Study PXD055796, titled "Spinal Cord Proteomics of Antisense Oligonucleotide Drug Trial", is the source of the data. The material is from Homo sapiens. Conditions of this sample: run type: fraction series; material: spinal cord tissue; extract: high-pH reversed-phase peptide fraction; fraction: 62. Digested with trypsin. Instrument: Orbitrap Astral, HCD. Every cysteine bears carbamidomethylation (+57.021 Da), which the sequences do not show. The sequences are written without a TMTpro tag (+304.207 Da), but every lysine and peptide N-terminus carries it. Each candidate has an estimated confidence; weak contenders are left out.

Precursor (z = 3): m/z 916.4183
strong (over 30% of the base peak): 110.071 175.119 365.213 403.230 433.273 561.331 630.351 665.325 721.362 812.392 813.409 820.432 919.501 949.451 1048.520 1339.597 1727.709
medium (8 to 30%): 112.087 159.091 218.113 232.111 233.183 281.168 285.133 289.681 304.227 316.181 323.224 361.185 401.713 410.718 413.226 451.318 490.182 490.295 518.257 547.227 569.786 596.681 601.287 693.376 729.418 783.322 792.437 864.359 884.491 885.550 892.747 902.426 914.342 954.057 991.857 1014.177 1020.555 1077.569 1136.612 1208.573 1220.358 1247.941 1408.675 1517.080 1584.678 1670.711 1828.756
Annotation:
110.071  imm(H)
112.087  imm(R-NH3)
175.119  y(1)
285.133  int. HF
403.230  y(3)
433.273  b(1)
490.295  b(2)
518.257  y(4)
547.227  int. HFFD
561.331  b(3)
665.325  y(5)
721.362  b(4)
783.322  y(12)-H2O++
792.437  a(5)
812.392  y(6)
820.432  b(5)
864.359  y(14)++
919.501  b(6)
949.451  y(7)
1020.555  b(7)
1048.520  y(8)
1077.569  b(8)
1339.597  y(10)
1408.675  b(11)
1727.709  y(14)
1828.756  y(15)
What it could be:
1) QGACVVTGSEDMCVHFFDVER - high
Mods: only the fixed ones | Calculated monoisotopic mass: 2746.2474 Da | Precursor error: -5.2 ppm | Share of listed intensity explained: 62% | Backbone bonds with an ion: 16 of 20 | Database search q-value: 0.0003 | Protein match: WD repeat-containing protein 13 (WDR13, Q9H1Z4) | Position in protein: 420-440